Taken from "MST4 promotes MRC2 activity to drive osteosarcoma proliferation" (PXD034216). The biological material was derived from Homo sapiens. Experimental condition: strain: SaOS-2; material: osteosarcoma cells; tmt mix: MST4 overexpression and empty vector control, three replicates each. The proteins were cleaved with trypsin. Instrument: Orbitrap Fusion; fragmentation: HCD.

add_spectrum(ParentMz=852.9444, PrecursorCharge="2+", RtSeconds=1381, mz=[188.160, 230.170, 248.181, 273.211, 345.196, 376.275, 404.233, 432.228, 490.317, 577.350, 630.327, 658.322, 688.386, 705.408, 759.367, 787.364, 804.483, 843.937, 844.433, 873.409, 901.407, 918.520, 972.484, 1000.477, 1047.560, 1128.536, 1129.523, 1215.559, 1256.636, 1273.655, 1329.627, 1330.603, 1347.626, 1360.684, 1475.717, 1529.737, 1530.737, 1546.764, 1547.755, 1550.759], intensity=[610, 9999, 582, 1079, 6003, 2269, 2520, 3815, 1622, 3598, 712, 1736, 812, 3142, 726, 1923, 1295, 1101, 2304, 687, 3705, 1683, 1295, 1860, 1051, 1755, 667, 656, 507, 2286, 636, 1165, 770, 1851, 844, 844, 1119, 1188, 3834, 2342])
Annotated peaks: 230.170 [intact tag] | 345.196 [b1] | 432.228 [b2] | 901.407 [b6] | 577.350 [y3] | 705.408 [y4] | 404.233 [a2] | 844.433 [precursor-NH3++] | 1273.655 [y9] | 376.275 [y1] | 787.364 [b5] | 1000.477 [b7] | 1360.684 [y10] | 1128.536 [b8] | 658.322 [b4] | 918.520 [y6] | 490.317 [y2] | 804.483 [y5] | 972.484 [a7] | 843.937 [precursor-H2O++] | 1047.560 [y7] | 688.386 [y4-NH3] | 759.367 [a5] | 630.327 [a4] | 873.409 [a6] | 1215.559 [b9] | 1256.636 [y9-NH3]
Best hit: (tmt)-DSPEENVQSNK(tmt)
Conf.: very high
Monoisotopic mass: 1703.8732 Da; Explained intensity: 80%; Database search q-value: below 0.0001; Source protein: Trinucleotide repeat-containing gene 6A protein (TNRC6A, Q8NDV7); Species: Homo sapiens